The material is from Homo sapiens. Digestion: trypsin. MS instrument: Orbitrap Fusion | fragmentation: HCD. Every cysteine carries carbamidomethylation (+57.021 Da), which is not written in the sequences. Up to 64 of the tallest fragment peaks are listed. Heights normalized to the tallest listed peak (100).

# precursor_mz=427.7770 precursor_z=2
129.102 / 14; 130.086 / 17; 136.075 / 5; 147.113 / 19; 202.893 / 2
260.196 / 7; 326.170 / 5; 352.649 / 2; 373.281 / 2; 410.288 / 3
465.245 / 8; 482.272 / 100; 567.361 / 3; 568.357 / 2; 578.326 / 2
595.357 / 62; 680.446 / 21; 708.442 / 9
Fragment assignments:
147.113	y1 +K
260.196	y2 +I
373.281	y3 +L
482.272	b4
595.357	b5 +L
708.442	b6 +I
129.102	y1-H2O
130.086	y1-NH3
465.245	b4-NH3
578.326	b5-NH3
567.361	a5
680.446	a6
326.170	int(LPD)
Rank 1: RLPDLIK (0.60)